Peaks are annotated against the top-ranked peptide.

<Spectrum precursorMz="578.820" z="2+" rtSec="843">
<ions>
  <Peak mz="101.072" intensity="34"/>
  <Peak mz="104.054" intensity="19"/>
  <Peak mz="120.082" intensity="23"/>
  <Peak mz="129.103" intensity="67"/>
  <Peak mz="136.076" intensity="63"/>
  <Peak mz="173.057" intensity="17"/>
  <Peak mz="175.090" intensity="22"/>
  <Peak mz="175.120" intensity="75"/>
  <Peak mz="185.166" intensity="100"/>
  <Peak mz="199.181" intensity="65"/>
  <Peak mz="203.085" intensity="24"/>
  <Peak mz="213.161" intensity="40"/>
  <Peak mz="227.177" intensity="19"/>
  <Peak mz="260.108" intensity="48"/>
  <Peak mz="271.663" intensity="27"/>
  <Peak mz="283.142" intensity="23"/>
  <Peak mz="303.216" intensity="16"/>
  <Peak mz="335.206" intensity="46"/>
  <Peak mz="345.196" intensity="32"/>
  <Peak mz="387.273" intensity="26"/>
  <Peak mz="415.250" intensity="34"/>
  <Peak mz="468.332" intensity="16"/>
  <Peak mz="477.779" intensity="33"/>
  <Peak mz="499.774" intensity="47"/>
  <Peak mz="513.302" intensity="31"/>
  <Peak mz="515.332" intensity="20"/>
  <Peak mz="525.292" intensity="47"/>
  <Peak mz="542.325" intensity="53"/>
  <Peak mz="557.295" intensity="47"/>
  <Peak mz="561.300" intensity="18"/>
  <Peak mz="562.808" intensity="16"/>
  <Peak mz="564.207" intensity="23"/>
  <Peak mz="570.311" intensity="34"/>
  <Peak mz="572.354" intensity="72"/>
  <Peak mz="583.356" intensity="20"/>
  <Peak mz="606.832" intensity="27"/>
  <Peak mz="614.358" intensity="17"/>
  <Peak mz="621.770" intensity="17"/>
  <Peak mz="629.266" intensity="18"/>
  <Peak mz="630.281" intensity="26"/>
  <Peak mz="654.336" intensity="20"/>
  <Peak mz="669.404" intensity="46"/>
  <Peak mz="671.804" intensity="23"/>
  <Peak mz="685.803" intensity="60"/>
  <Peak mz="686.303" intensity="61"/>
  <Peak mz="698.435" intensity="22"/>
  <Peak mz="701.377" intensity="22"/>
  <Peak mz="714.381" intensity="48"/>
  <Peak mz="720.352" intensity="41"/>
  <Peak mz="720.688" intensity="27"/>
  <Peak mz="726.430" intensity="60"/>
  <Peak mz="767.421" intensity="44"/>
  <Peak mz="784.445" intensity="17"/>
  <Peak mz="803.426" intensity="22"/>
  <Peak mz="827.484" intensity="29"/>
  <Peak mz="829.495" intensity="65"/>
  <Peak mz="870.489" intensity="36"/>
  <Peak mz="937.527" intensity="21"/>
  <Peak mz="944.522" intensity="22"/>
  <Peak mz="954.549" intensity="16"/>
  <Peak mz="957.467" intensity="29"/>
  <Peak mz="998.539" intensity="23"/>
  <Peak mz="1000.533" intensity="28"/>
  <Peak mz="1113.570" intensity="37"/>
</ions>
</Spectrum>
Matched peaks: y_1 +R 175.12 | y_4 +PNR 542.33 | y_6 +LE 784.45 | y_8 +GI 954.55 | y_8²⁺ 477.78 | y_9²⁺ +A 513.30 | b_2 +MA 203.09 | b_3 +G 260.11 | y_4-NH3 525.29 | y_5-NH3 654.34 | y_6-NH3 767.42 | y_8-NH3 937.53 | a_2 175.09 | parent-NH3²⁺ 570.31 | imm. M 104.05
Assignment: MAGILEPNRR
Match confidence: confident
Next best: none
Mods: none
Formula: C48H85N17O14S
Share of listed intensity explained: 23%
Bond coverage: 6 of 9
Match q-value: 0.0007
Source protein: Aminotransferase (C3Y92_06710, A0A4V0YQN7)

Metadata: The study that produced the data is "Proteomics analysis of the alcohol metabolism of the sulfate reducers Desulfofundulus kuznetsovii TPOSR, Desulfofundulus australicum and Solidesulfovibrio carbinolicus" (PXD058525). Conditions of this sample: material: cells; genotype: wild type; treatment: electron donor: ethanol; dose: 20 mM; medium: sulfate basal medium with cobalt and vitamin B12; time: mid-exponential phase. The digest was prepared with trypsin. Data were collected with HCD fragmentation on Orbitrap Exploris 480.